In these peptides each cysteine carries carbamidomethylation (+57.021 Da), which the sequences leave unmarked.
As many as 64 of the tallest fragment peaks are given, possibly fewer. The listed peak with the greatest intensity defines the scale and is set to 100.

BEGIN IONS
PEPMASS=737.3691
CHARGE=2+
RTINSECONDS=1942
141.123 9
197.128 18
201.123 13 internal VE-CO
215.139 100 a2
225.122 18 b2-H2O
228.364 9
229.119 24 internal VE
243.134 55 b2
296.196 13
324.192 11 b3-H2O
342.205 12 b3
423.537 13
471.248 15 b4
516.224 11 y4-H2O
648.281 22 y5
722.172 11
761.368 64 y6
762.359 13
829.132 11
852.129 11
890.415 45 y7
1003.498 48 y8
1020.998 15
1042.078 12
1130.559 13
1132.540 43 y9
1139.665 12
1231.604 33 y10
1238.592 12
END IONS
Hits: {"EIVELELNEEEK": 0.99}
Chemical formula: C63H104N14O26
Theoretical neutral mass: 1472.7246 Da
Error: -0.7 ppm
Explained intensity: 75%
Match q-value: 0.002
Observed mass: 1472.724 Da
Residues whose order the peaks leave open: E1-I2, N8-K12

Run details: Proteolysis: trypsin. Instrument = Q Exactive HF; fragmentation = HCD.